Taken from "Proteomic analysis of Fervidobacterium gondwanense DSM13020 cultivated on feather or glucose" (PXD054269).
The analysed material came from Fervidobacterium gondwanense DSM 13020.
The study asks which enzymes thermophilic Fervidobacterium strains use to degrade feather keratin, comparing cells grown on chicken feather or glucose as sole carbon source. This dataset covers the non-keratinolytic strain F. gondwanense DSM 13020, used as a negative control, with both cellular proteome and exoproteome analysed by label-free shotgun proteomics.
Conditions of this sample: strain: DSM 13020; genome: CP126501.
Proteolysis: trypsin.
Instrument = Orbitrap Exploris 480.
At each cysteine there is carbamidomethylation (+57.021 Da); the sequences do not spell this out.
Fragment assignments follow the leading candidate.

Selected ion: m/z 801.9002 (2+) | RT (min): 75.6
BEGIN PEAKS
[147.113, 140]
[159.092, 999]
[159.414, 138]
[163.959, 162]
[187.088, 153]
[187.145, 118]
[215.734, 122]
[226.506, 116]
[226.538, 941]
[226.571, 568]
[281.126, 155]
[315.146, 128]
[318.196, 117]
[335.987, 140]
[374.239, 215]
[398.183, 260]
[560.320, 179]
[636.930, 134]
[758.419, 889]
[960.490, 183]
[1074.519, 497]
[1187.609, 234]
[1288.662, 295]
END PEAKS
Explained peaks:
y1 147.113
y3 374.239
y4 560.320
y6 758.419
y8 960.490
y9 1074.519
y10 1187.609
y11 1288.662
b3 315.146
b4-H2O 398.183
Imm-W 159.092
Candidates, best first:
  AGWTINSDPTWNLK	firm, 99%
Modifications: none
Matched intensity: 58%
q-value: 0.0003
Measured neutral mass: 1601.786 Da